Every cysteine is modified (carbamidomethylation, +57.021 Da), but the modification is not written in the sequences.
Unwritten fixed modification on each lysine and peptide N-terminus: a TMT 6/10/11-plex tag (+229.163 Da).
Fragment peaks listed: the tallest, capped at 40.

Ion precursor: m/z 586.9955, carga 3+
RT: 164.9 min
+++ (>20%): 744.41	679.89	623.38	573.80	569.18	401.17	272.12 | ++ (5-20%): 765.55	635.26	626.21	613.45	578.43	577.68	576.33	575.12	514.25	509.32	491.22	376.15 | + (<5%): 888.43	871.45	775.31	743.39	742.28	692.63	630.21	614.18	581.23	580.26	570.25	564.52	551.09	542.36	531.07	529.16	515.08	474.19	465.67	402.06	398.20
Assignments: 272.12 = y(2), 401.17 = y(3), 402.06 = y(3) 13C, 509.32 = b(7)(2+), 514.25 = y(4), 515.08 = y(4) 13C, 573.80 = b(8)(2+), 613.45 = y(5), 623.38 = b(9)(2+), 679.89 = b(10)(2+), 744.41 = b(11)(2+), 871.45 = y(7), 888.43 = b(6)
Ranked matches:
1. TELTTLEEVLEPR	high
Elemental formula: C74[13C]4H132N17[15N]O27; Matched intensity: 68%; Bond coverage: 6 of 12; Protein: Protein tweety homolog 1 (TTYH1, Q9H313); Protein positions: 153-165

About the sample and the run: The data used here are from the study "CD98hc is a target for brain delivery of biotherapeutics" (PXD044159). The analysed material came from Homo sapiens. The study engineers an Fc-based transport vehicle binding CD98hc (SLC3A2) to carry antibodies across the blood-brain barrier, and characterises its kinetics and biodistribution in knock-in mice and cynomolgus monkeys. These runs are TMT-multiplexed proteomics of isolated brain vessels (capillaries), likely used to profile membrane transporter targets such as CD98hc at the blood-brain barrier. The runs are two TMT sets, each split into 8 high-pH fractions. Protease for the digest: trypsin. Peptides were fragmented with CID and the spectra were recorded on Orbitrap Fusion. Fragment masses are of low resolution, good to about 0.5 m/z.